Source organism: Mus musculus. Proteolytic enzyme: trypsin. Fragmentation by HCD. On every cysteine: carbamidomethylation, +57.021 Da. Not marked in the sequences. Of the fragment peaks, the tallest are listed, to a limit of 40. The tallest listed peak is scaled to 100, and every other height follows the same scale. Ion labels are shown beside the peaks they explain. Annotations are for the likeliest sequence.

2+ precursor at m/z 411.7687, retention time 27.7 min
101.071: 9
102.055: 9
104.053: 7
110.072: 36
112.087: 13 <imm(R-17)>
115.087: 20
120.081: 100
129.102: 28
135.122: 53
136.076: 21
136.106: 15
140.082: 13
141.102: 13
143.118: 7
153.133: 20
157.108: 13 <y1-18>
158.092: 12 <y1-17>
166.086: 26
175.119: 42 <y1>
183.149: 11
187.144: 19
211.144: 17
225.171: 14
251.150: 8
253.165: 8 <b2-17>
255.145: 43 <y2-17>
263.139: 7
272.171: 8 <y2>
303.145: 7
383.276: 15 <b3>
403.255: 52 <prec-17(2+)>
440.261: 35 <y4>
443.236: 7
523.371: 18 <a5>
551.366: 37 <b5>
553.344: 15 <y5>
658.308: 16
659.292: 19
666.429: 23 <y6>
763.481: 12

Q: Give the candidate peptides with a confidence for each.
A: RLIPAPR (confident)

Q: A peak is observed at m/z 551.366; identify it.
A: m/z 551.366 is b5: the first 5 residues (RLIPA), charge 1+.

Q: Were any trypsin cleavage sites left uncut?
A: 1, namely after R1.

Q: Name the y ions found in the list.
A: y1, y2, y4, y5 and y6.